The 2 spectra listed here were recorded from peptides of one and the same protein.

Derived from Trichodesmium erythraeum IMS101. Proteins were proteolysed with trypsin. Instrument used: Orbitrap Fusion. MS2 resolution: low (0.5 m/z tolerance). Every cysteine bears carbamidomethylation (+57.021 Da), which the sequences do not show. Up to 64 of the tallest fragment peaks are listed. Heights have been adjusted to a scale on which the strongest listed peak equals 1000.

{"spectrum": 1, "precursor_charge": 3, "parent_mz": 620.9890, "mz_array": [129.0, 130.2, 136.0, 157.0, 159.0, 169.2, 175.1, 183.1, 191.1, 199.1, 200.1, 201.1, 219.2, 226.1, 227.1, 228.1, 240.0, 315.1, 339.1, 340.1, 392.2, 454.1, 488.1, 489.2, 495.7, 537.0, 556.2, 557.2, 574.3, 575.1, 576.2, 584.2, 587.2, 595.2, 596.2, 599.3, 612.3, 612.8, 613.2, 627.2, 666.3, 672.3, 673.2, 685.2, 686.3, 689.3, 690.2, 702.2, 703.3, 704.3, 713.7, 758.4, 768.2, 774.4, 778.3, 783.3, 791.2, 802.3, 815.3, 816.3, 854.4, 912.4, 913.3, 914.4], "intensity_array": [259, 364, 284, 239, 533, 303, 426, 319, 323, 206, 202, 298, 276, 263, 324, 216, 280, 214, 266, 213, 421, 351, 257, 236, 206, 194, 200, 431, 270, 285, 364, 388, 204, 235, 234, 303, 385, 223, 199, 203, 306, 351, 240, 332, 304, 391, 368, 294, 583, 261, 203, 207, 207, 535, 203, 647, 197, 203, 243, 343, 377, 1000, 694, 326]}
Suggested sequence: FAENLNLM(ox)PLQQEGLK (near certain, 99%)
Fragment ions: a2 191.1, b2-H2O 201.1, b2 219.2, y5-H2O 556.2, y5 574.3, b5 575.1, y10^2 587.2, b6 689.3, y6 702.2, b7 802.3, y7 815.3, y8 912.4, y8 M+1 913.3

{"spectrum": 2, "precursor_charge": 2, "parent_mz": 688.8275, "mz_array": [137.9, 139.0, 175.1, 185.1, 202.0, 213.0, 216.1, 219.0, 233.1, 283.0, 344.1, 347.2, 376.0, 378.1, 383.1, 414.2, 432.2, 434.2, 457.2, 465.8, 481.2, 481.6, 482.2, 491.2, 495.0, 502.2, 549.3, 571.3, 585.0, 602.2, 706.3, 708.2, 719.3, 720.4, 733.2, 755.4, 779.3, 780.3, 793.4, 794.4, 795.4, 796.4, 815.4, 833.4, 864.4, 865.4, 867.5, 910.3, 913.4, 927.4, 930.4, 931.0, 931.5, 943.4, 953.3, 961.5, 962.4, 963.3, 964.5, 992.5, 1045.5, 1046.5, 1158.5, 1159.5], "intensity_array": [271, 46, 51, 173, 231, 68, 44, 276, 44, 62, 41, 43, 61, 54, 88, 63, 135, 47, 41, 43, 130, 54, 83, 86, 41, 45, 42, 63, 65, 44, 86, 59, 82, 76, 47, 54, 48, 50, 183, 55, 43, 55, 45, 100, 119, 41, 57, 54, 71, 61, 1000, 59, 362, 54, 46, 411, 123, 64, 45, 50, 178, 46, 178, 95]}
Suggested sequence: AM(ox)IDPNTADVTGR (near certain, 99%)
Fragment ions: y1 175.1, b2 219.0, y4-H2O 414.2, y4 432.2, y9^2 465.8, y7 719.3, y8-H2O 815.4, y8 833.4, y9-NH3 913.4, b9-H2O 927.4, y9 930.4, y10 1045.5, y10 M+1 1046.5, y11 1158.5, y11 M+1 1159.5

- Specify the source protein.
  Squalene-hopene cyclase (Tery_0727, Q118B5).

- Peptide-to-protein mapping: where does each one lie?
  FAENLNLMPLQQEGLK (225-240), AMIDPNTADVTGR (437-449).

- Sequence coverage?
  5% coverage, from 29 of 632 residues.